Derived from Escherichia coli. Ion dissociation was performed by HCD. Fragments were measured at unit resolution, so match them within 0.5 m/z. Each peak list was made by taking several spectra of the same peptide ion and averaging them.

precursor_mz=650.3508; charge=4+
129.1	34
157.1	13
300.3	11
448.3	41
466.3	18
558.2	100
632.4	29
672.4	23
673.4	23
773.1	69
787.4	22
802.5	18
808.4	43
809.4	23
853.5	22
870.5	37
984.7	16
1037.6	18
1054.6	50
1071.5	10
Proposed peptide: LPVAQYPTIAPPAVTISASYPGADAK
Confidence in the match: 0.60
Alternative assignments: something else [0.40]
Ion assignments: 129.1: y(1)-H2O | 558.2: y(6) | 672.4: b(6) | 773.1: y(16)(2+) | 808.4: y(8) | 809.4: y(8) M+1 | 853.5: b(8)-NH3 | 870.5: b(8) | 1037.6: b(10)-NH3 | 1054.6: b(10)